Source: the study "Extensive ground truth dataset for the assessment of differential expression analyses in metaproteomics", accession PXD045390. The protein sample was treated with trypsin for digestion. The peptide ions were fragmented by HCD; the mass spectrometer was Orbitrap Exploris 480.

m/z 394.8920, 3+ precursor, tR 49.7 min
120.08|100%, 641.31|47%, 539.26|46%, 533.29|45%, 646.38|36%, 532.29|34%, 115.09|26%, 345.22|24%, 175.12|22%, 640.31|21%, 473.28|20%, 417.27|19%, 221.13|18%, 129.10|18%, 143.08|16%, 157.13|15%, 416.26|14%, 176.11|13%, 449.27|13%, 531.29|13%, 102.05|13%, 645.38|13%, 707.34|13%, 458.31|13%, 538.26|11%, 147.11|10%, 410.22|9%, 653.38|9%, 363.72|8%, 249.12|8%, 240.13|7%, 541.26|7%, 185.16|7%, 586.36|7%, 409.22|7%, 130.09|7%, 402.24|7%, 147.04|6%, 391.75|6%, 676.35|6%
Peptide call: EGVDRPALAVR - confident, 99%
PTMs: none
Calculated mass: 1181.6517 Da
Mass error: +2.1 ppm
Cleavages seen: 5 of 10
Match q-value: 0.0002
Matched peaks:
- a1, 102.05
- y1, 175.12
- y3, 345.22
- y7(2+), 391.75
- y8(2+), 449.27
- y4, 458.31
- b5-H2O, 539.26
- b7-H2O, 707.34